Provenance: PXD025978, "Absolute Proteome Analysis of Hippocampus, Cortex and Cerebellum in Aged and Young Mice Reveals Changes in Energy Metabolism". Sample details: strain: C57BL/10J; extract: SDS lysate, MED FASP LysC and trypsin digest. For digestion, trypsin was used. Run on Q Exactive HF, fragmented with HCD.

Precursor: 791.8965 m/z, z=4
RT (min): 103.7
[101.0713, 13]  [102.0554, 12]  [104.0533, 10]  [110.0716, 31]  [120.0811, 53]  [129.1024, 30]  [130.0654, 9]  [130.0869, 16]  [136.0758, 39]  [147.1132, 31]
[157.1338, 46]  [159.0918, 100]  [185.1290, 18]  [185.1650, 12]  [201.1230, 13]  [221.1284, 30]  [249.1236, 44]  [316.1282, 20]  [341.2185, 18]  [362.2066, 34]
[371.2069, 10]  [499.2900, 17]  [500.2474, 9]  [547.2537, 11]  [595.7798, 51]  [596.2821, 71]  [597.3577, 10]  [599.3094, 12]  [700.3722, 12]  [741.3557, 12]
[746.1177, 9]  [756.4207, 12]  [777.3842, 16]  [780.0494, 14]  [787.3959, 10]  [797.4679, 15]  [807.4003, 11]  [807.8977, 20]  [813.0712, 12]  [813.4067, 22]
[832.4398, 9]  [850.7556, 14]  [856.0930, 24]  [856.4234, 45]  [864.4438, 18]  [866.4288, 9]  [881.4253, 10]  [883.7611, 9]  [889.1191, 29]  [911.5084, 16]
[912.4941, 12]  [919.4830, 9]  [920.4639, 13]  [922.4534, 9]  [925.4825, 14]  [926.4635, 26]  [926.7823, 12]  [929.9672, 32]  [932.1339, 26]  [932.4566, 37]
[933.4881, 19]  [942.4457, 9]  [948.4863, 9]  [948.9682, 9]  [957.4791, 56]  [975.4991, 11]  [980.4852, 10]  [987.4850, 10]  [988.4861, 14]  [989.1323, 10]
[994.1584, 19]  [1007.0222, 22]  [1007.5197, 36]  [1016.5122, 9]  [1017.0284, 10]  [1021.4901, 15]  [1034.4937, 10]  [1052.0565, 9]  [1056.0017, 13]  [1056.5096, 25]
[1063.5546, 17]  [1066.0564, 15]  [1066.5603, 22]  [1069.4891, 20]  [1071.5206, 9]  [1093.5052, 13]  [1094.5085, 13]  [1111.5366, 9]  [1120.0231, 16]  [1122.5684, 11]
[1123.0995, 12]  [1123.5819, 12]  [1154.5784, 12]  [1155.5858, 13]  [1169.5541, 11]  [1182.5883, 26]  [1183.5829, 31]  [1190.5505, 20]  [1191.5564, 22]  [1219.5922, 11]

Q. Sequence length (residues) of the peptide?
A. 27 residues long.

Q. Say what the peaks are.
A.
immonium Q: 101.0713
immonium E: 102.0554
immonium H: 110.0716
immonium F: 120.0811
y1-H2O: 129.1024
y1-NH3: 130.0869
immonium Y: 136.0758
y1: 147.1132
a2: 157.1338
immonium W: 159.0918
b2: 185.1290
b3: 371.2069
b4: 500.2474
y4: 597.3577
b5: 599.3094
y20^3+: 780.0494
p-H2O^4+: 787.3959
y6: 797.4679
y21^3+: 813.0712
y21^3+ iso1: 813.4067
y22^3+: 856.0930
y22^3+ iso1: 856.4234
y15^2+: 881.4253
y23^3+: 889.1191
y7: 911.5084
y16^2+: 929.9672
y24^3+: 932.1339
y17^2+: 987.4850
y25^3+: 994.1584
b19^2+: 1034.4937
y18^2+: 1056.0017
y18^2+ iso1: 1056.5096
y19-NH3^2+: 1111.5366
y19^2+: 1120.0231
y20^2+: 1169.5541

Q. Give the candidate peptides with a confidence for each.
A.
1. ALWEVEVVQHDPCRGGAGYWNSLFRFK: 99%

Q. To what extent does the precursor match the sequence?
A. With a calculated m/z of 791.8935, the error comes to +3.7 ppm.